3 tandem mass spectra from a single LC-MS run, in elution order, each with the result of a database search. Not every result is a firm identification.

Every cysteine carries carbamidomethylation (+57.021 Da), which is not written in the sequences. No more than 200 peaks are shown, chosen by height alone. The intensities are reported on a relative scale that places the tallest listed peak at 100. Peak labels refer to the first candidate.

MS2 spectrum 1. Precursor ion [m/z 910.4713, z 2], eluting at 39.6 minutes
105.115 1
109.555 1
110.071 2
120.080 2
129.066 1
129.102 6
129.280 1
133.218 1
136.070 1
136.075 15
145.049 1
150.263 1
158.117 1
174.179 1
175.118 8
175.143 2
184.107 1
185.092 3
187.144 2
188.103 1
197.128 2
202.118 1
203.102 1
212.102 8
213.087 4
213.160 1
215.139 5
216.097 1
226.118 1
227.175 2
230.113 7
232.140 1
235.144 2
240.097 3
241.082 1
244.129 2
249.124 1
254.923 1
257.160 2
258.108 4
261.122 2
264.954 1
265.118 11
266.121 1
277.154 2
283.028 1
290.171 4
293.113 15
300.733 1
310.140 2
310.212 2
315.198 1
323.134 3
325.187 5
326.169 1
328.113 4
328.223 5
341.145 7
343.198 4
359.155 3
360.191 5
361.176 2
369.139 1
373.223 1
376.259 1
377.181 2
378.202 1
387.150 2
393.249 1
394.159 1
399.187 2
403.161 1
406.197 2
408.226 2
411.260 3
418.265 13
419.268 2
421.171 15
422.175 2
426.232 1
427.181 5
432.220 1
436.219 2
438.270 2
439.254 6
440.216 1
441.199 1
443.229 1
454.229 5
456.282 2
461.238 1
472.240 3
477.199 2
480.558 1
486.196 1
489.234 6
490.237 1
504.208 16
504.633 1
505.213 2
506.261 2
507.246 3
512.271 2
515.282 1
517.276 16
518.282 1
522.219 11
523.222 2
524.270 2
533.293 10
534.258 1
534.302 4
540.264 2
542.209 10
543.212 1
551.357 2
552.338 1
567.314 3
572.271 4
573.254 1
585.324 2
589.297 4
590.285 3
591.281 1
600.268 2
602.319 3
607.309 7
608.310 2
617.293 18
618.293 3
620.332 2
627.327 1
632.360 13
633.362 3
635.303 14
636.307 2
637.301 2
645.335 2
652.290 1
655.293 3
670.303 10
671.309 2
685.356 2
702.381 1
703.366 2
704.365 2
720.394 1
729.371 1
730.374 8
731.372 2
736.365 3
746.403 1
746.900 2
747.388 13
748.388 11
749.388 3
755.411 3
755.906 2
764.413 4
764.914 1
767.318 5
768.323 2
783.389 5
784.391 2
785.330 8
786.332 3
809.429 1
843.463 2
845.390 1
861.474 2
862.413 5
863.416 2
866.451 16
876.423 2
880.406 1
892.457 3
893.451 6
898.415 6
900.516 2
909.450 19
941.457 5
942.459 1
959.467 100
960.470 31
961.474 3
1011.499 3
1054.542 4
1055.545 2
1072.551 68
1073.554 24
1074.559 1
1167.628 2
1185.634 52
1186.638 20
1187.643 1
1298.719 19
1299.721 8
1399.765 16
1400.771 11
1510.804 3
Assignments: -
Best candidate: no peptide assigned
Precursor neutral mass: 1818.928 Da

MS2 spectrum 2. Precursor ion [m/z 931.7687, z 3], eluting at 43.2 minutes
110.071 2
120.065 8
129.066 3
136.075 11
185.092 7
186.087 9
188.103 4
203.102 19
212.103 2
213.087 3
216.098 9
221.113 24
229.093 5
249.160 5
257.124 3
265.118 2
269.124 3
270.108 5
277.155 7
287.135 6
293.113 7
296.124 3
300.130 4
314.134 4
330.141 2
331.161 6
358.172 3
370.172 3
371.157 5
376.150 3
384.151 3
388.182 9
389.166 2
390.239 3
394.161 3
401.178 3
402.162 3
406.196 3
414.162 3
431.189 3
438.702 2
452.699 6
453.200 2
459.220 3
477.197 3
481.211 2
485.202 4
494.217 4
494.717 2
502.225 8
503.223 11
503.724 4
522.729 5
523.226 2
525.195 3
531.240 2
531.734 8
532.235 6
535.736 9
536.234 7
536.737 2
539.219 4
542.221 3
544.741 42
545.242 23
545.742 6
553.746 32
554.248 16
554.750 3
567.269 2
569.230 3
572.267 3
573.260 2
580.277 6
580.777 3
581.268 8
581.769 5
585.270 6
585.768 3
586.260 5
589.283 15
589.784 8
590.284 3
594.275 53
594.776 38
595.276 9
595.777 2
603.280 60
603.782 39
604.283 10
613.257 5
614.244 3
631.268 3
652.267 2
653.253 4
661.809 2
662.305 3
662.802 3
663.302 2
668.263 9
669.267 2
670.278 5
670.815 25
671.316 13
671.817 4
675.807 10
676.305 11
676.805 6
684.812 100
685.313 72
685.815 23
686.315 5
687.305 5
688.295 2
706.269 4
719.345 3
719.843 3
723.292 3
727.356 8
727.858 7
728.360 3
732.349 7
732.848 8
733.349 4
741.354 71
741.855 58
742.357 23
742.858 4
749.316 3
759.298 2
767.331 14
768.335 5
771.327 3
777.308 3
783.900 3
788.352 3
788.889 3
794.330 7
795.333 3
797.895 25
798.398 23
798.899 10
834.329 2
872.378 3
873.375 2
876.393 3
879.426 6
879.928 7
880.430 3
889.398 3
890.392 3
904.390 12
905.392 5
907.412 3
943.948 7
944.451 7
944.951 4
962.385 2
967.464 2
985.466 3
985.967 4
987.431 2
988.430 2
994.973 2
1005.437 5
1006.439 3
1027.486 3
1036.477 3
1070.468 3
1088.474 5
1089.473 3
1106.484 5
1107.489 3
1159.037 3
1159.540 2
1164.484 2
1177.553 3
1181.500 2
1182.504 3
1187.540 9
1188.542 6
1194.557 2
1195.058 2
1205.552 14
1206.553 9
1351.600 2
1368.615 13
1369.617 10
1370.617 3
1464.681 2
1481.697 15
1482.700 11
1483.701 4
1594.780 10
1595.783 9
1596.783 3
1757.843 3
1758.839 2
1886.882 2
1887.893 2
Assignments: 120.07 = y(1) +T, 221.11 = y(2) +T, 406.20 = y(4) +GQ, 907.41 = y(9), 216.10 = b(2) +NT, 287.14 = b(3) +A, 402.16 = b(4) +D, 539.22 = b(5) +H, 668.26 = b(6) +E, 767.33 = b(7) +V, 904.39 = b(8) +H, 452.70 = b(8)^2+, 1005.44 = b(9) +T, 503.22 = b(9)^2+, 1106.48 = b(10) +T, 553.75 = b(10)^2+, 1205.55 = b(11) +V, 603.28 = b(11)^2+, 1368.62 = b(12) +Y, 684.81 = b(12)^2+, 1481.70 = b(13) +L, 741.35 = b(13)^2+, 1594.78 = b(14) +I, 797.90 = b(14)^2+, 1757.84 = b(15) +Y, 879.43 = b(15)^2+, 1886.88 = b(16) +E, 943.95 = b(16)^2+, 1159.04 = b(20)^2+, 1194.56 = b(21)^2+ +A, 203.10 = y(2)-18, 331.16 = y(3)-18, 388.18 = y(4)-18, 389.17 = y(4)-17, 459.22 = y(5)-18, 573.26 = y(6)-18, 687.31 = y(7)-18, 688.30 = y(7)-17, 788.35 = y(8)-18, 889.40 = y(9)-18, 1181.50 = y(11)-18, 269.12 = b(3)-18, 270.11 = b(3)-17, 384.15 = b(4)-18, 749.32 = b(7)-18, 987.43 = b(9)-18, 494.22 = b(9)-18^2+, 1088.47 = b(10)-18, 544.74 = b(10)-18^2+, 1187.54 = b(11)-18, 594.28 = b(11)-18^2+, 1351.60 = b(12)-17, 675.81 = b(12)-18^2+, 676.31 = b(12)-17^2+, 1464.68 = b(13)-17, 732.35 = b(13)-18^2+, 732.85 = b(13)-17^2+, 788.89 = b(14)-18^2+, 985.47 = b(17)-18^2+, 1036.48 = b(18)-17^2+, 188.10 = a(2), 876.39 = a(8), 1177.55 = a(11), 129.07 = internal AG, 186.09 = internal NA, 229.09 = internal NN, 249.16 = internal YL-28, 257.12 = internal AGQ, 265.12 = internal YE-28, 277.16 = internal YL, 293.11 = internal YE, 300.13 = internal NNA, 330.14 = internal TNN, 358.17 = internal AGQT, 376.15 = internal YET-18, 390.24 = internal YLI, 394.16 = internal YET, 401.18 = internal TNNA, 431.19 = internal TTNN, 110.07 = imm H, 136.08 = imm Y, 453.20 = b(8)^2+ 13C, 494.72 = b(9)-18^2+ 13C, 503.72 = b(9)^2+ 13C, 545.24 = b(10)-18^2+ 13C, 545.74 = b(10)-18^2+ 13C2, 554.25 = b(10)^2+ 13C, 554.75 = b(10)^2+ 13C2, 594.78 = b(11)-18^2+ 13C, 595.28 = b(11)-18^2+ 13C2, 595.78 = b(11)-18^2+ 13C3, 603.78 = b(11)^2+ 13C, 604.28 = b(11)^2+ 13C2, 669.27 = b(6) 13C, 676.81 = b(12)-17^2+ 13C, 685.31 = b(12)^2+ 13C, 685.82 = b(12)^2+ 13C2, 686.32 = b(12)^2+ 13C3, 733.35 = b(13)-17^2+ 13C, 741.86 = b(13)^2+ 13C, 742.36 = b(13)^2+ 13C2, 742.86 = b(13)^2+ 13C3, 768.34 = b(7) 13C, 798.40 = b(14)^2+ 13C, 798.90 = b(14)^2+ 13C2, 879.93 = b(15)^2+ 13C, 880.43 = b(15)^2+ 13C2, 905.39 = b(8) 13C, 944.45 = b(16)^2+ 13C, 944.95 = b(16)^2+ 13C2, 985.97 = b(17)-18^2+ 13C, 988.43 = b(9)-18 13C, 1006.44 = b(9) 13C, 1089.47 = b(10)-18 13C, 1107.49 = b(10) 13C, 1159.54 = b(20)^2+ 13C, 1182.50 = y(11)-18 13C, 1188.54 = b(11)-18 13C, 1195.06 = b(21)^2+ 13C, 1206.55 = b(11) 13C, 1369.62 = b(12) 13C, 1370.62 = b(12) 13C2, 1482.70 = b(13) 13C, 1483.70 = b(13) 13C2, 1595.78 = b(14) 13C, 1596.78 = b(14) 13C2, 1758.84 = b(15) 13C, 1887.89 = b(16) 13C
Best candidate: NTADHEVHTTVYLIYETTNNAGQTT, 99%
Calculated mass: 2792.2889 Da
Error: -1.7 ppm
Cleavages seen: 19 of 24
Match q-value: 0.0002
Precursor neutral mass: 2792.284 Da

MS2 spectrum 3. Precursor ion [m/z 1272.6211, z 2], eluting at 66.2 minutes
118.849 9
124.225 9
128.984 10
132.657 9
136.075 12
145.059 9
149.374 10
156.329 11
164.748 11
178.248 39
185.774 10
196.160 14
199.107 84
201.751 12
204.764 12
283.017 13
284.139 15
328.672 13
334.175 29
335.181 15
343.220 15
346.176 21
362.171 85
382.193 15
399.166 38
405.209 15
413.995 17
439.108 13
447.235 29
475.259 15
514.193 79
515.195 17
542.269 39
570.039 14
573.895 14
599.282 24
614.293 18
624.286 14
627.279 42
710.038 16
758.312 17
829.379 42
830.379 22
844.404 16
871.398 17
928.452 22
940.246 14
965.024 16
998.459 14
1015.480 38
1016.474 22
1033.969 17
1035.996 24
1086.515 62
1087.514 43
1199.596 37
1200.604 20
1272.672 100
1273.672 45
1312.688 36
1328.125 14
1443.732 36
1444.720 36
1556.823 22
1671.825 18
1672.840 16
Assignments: 405.21 = y(4), 542.27 = y(5) +H, 829.38 = y(8) +SAE, 928.45 = y(9) +V, 1015.48 = y(10) +S, 1086.52 = y(11) +A, 1199.60 = y(12) +L, 1312.69 = y(13) +L, 1443.73 = y(14) +M, 1556.82 = y(15) +I, 1671.83 = y(16) +D, 199.11 = b(2) +[Acetyl]-VG, 362.17 = b(3) +Y, 475.26 = b(4) +L, 998.46 = y(10)-17, 334.18 = a(3), 145.06 = internal GS, 284.14 = internal PW, 399.17 = internal PWD, 514.19 = internal PWDD, 627.28 = internal PWDDI, 758.31 = internal PWDDIM, 136.08 = imm Y, 335.18 = a(3) 13C, 515.20 = internal PWDD 13C, 830.38 = y(8) 13C, 1087.51 = y(11) 13C, 1200.60 = y(12) 13C, 1672.84 = y(16) 13C
Best candidate: [Acetyl]-VGYLPWDDIMLLASVSAEHNGSK, 75%
Precursor neutral mass: 2543.228 Da

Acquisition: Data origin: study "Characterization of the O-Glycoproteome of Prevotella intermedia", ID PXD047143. The specimen is from Prevotella intermedia ATCC 25611 = DSM 20706. Sample details: strain: ATCC 25611. The protease here was trypsin. Mass spectrometer: Orbitrap Fusion Lumos.